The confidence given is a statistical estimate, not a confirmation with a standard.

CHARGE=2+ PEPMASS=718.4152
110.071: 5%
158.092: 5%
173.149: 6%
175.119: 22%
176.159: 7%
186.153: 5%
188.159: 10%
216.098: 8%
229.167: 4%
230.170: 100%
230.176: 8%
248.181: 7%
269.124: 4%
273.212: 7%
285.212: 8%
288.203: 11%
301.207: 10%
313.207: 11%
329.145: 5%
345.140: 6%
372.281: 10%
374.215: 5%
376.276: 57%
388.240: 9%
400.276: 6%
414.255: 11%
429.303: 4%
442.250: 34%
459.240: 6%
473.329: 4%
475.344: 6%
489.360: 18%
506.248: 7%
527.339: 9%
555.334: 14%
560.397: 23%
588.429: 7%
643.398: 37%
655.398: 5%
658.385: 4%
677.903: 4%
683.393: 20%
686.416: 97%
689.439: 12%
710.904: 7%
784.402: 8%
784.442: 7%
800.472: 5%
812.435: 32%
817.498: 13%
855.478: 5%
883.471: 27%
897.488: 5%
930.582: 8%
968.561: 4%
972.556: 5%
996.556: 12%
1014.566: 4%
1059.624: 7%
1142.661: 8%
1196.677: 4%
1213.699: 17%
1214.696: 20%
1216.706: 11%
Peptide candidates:
1. (tmt)-M(ox)EIQEAIK(tmt)	0.99
Modifications: a TMT 6/10/11-plex tag on the N-terminus, oxidation on M1 and a TMT 6/10/11-plex tag on K8
Molecular formula: C57[13C]8H112N12[15N]2O19S
Calculated mass: 1434.8158 Da
Mass error: +0.0 ppm
Share of listed intensity explained: 56%
Bonds covered: 7 of 7
Residues whose order the peaks leave open: none
Interpreted peaks: 230.17 -> cleaved tag, 376.28 -> y1, 442.25 -> b2-CH4SO, 489.36 -> y2, 506.25 -> b2, 555.33 -> b3-CH4SO, 560.40 -> y3, 683.39 -> b4-CH4SO, 686.42 -> p-CH4SO++, 689.44 -> y4, 800.47 -> y5-NH3, 812.44 -> b5-CH4SO, 817.50 -> y5, 883.47 -> b6-CH4SO, 930.58 -> y6, 996.56 -> b7-CH4SO, 1059.62 -> y7

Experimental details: Sample origin: Sus scrofa domesticus. Conditions of this sample: material: lung tissue; tmt mix: control and hydrogen sulfide inhalation lung samples; fraction: fraction 4. Enzyme used for proteolysis: trypsin. Precursors were fragmented using HCD; instrument: Orbitrap Fusion Lumos.